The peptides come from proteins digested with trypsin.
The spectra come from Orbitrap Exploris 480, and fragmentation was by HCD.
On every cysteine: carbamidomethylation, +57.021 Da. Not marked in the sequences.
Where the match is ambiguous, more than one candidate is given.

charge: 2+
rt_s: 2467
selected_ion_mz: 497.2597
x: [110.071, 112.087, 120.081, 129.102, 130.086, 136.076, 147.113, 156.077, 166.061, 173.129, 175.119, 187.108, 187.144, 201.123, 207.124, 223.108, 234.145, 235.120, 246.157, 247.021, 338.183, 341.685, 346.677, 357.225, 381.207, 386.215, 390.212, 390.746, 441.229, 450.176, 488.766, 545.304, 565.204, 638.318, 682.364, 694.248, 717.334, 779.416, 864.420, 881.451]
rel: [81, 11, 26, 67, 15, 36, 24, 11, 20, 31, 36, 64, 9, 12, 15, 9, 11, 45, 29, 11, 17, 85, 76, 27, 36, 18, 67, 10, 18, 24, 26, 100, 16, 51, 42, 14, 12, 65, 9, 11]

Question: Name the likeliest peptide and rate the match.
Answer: DVPHGLEAR, probability 99%

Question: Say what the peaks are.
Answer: imm H (110.071) | imm R-17 (112.087) | y(1) (175.119) | a(2) (187.108) | internal-PH-28 (207.124) | internal-PH (235.120) | y(2) (246.157) | y(6)(2+) (341.685) | y(7)-18(2+) (381.207) | y(7)(2+) (390.212) | y(5) (545.304) | y(6) (682.364) | y(7) (779.416)

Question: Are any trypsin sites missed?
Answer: There are none.

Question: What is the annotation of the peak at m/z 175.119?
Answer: The peak at m/z 175.119 is assigned to y(1), which represents the last residue (R), charge 1+.

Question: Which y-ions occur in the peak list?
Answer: y1, y2, y5, y6 and y7.